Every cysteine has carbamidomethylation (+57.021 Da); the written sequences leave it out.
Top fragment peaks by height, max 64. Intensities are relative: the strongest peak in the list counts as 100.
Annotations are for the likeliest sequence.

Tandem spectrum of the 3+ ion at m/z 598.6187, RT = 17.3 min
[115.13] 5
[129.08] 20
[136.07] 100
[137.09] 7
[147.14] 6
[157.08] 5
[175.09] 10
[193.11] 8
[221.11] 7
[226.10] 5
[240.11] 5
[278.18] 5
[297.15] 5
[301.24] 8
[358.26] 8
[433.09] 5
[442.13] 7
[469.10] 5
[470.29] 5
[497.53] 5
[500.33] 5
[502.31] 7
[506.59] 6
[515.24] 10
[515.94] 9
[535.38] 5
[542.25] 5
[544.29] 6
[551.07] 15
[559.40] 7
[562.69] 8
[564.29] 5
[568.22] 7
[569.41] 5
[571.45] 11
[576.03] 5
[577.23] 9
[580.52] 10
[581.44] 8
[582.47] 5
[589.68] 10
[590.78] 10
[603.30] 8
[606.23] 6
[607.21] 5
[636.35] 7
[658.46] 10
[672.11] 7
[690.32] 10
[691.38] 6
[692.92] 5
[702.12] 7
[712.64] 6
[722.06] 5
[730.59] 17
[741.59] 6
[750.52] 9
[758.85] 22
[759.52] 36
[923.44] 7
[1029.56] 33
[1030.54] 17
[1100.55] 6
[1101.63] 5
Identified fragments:
  115.13 b2
  129.08 y1-H2O
  136.07 imm(Y)
  147.14 y1
  278.18 b3
  301.24 y3
  358.26 y4
  502.31 y6
  515.24 y11^2
  551.07 y12^2
  603.30 y7
  658.46 y14^2
  690.32 y8
  691.38 y8 M+1
  702.12 y15^2
  730.59 y16^2
  758.85 y17^2
  1029.56 y11
  1030.54 y11 M+1
  1100.55 y12
Leading candidate: GGYGGSSQAPNKSTGSGPGK
Chance of being right: 0.99
Molecular formula: C73H116N24O29; Error: +0.1 ppm; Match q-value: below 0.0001; Taxon: Mus musculus; Residues the ladder does not order: S7-Q8, P10-K12, G15-S16, P18-G19

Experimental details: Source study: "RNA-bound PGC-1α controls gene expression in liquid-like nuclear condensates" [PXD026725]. Sample species: Mus musculus. Enzyme: trypsin. MS2 resolution: low (0.5 m/z tolerance).